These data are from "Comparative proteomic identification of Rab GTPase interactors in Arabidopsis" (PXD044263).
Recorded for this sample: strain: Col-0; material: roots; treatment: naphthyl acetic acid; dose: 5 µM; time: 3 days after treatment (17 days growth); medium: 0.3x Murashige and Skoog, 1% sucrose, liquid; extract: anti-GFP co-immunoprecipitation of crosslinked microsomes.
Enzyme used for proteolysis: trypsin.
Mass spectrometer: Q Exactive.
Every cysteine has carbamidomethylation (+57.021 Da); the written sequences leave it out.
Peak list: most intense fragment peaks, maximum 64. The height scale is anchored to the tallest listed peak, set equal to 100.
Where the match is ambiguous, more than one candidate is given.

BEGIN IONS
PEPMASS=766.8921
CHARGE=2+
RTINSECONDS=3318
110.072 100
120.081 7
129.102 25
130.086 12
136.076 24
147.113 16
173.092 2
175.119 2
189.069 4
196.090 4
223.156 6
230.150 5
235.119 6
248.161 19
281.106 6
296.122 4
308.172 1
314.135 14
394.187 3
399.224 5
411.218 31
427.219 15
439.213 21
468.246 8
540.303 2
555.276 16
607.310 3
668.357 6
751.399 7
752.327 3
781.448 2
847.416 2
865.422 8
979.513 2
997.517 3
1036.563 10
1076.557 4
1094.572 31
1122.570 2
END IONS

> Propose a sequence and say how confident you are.
MGLHPSEIISGYTK
Confidence: 99%
Next best: nothing close

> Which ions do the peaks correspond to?
110.072 immonium H | 129.102 y1-H2O | 130.086 y1-NH3 | 136.076 immonium Y | 147.113 y1 | 189.069 b2 | 230.150 y2-H2O | 235.119 HP internal | 248.161 y2 | 296.122 PSE-H2O internal | 308.172 GLH internal | 314.135 PSE internal | 411.218 y3 | 427.219 PSEI internal | 439.213 b4 | 468.246 y4 | 540.303 PSEII internal | 555.276 y5 | 607.310 y11-H2O^2 | 668.357 y6 | 752.327 b7 | 781.448 y7 | 847.416 b8-H2O | 865.422 b8 | 979.513 y9-H2O | 997.517 y9 | 1076.557 y10-H2O | 1094.572 y10 | 1122.570 b11